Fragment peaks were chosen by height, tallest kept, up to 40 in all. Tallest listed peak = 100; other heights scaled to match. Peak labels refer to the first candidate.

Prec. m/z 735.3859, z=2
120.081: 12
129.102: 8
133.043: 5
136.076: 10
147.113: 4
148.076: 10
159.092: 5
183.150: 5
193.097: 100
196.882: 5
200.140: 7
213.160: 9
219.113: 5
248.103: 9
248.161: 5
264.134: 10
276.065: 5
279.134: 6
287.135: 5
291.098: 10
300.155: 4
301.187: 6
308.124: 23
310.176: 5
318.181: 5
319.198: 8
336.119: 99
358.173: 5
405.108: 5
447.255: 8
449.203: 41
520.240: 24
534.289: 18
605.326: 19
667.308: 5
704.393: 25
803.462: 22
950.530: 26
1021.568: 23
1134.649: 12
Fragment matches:
mz,ion
147.113,y1 +K
248.161,y2 +T
319.198,y3 +A
447.255,y4 +Q
534.289,y5 +S
605.326,y6 +A
704.393,y7 +V
803.462,y8 +V
950.530,y9 +F
1021.568,y10 +A
1134.649,y11 +L
336.119,b2 +(+57.02)-YD
449.203,b3 +L
520.240,b4 +A
667.308,b5 +F
129.102,y1-H2O
301.187,y3-H2O
193.097,a1
308.124,a2
219.113,AF internal
287.135,ASQ internal
300.155,DLA internal
318.181,AFV internal
358.173,ASQA internal
120.081,Imm-F
136.076,Imm-Y
Potential peptides:
1. (+57.02)-YDLAFVVASQATK [medium]
Precursor neutral mass: 1468.757 Da

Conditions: The sample was obtained from Homo sapiens. The sample: material: sputum. The sample was digested using trypsin. Mass spectrometer used: Q Exactive HF.